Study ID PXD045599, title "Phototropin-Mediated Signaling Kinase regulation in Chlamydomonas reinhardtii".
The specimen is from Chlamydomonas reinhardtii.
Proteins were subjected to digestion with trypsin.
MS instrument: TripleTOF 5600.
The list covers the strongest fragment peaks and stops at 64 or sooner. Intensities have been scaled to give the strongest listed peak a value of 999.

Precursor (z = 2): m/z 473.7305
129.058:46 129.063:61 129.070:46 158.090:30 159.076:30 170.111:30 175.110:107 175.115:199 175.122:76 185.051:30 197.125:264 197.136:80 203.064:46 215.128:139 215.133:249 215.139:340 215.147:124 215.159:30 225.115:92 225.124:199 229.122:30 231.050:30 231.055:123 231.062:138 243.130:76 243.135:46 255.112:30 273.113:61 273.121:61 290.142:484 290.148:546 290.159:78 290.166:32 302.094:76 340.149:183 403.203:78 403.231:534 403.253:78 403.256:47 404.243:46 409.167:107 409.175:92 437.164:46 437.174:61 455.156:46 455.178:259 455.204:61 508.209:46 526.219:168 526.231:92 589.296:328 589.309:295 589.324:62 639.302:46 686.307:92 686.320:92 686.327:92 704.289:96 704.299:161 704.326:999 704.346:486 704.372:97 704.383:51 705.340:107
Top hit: EIDDAIDR
Conf.: confident
Mods: none | Calculated monoisotopic mass: 945.4403 Da | Explained intensity: 45% | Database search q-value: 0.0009 | Protein match: AAA+ ATPase domain-containing protein (CHLRE_17g720050v5, A8J6C7) | Protein positions: 448-455 | Protein's organism: Chlamydomonas reinhardtii | Stretches of unproven order: E1-I2, D4-A5
Annotated peaks: 704.326 [y(6)], 290.148 [y(2)], 403.231 [y(3)], 215.139 [a(2)], 589.296 [y(5)], 455.178 [b(4)-18], 225.124 [b(2)-18], 340.149 [b(3)-18], 526.219 [b(5)-18], 231.062 [internal-DD], 686.307 [y(6)-18], 175.122 [y(1)], 273.121 [y(2)-17], 243.135 [b(2)], 639.302 [b(6)-18], 158.090 [y(1)-17], 229.122 [y(4)-17^2]